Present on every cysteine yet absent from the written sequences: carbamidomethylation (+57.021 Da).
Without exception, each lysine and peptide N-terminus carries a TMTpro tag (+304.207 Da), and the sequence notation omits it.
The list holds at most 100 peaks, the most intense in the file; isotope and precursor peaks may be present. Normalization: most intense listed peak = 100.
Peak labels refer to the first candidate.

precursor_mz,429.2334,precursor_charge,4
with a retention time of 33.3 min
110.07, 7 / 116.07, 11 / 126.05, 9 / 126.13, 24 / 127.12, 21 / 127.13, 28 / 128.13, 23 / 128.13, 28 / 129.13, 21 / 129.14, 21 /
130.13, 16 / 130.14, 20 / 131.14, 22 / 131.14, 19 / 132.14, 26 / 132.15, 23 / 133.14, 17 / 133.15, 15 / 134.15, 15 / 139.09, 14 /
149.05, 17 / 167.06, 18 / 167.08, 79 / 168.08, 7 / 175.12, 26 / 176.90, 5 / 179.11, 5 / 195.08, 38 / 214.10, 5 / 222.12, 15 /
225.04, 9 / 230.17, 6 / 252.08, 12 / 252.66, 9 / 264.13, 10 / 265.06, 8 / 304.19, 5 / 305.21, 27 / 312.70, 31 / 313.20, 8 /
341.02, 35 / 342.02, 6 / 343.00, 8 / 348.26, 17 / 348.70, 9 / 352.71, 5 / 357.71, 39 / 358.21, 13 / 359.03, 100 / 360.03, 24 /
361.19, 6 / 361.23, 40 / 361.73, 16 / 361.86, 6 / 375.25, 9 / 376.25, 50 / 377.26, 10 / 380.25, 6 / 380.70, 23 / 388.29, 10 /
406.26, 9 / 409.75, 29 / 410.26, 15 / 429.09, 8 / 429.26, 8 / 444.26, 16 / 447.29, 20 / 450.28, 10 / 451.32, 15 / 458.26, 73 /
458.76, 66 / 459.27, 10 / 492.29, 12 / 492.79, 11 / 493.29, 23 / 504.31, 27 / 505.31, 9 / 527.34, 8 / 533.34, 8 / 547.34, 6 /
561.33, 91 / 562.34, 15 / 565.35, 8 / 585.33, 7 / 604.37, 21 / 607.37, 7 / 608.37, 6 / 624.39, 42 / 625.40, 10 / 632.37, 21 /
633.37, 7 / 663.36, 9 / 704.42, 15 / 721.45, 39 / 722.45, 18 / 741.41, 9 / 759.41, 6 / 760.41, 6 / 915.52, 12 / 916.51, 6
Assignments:
175.12	y1 +R
527.34	y4 +PVR
624.39	y5 +P
312.70	y5^2
721.45	y6 +P
361.23	y6^2
409.75	y7^2 +P
376.25	b1 +A
447.29	b2 +A
504.31	b3 +G
561.33	b4 +G
632.37	b5 +A
607.37	y5-NH3
304.19	y5-NH3^2
704.42	y6-NH3
352.71	y6-NH3^2
444.26	y8-H3PO4^2
585.33	y12-H3PO4^2
348.26	a1
533.34	a4
604.37	a5
450.28	internal-PPVR
547.34	internal-PPPVR
305.21	intact tag
126.13	reporter
127.12	reporter
127.13	reporter
128.13	reporter
128.13	reporter
129.13	reporter
129.14	reporter
130.13	reporter
130.14	reporter
131.14	reporter
131.14	reporter
132.14	reporter
132.15	reporter
133.14	reporter
133.15	reporter
134.15	reporter
313.20	y5^2 iso1
361.73	y6^2 iso1
377.26	b1 iso1
410.26	y7^2 iso1
505.31	b3 iso1
562.34	b4 iso1
625.40	y5 iso1
633.37	b5 iso1
722.45	y6 iso1
Interpretation: AAGGAPS(+79.97)PPPPVRR 99%
PTMs: phosphorylation on S7
Elemental formula: C66[13C]7H122N21[15N]2O22P
Precursor mass error: -0.2 ppm
Intensity explained: 54%
Cleavages seen: 10 of 13
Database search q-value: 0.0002
Organism: Homo sapiens
Residues the ladder does not order: P6-S7, P11-R13

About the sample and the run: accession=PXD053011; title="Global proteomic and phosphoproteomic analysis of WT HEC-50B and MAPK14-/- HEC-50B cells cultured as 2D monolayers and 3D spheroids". Material from Homo sapiens was analysed. Sample conditions: strain: HEC-50B; material: cells; time: 12 days culture; extract: phosphopeptides (Fe-NTA enrichment); mixed conditions: wild type and MAPK14 knockout, 2D monolayer and 3D spheroid; fraction: 1. Enzymatic digestion was performed using trypsin. How were the spectra acquired? On Orbitrap Exploris 480, using HCD.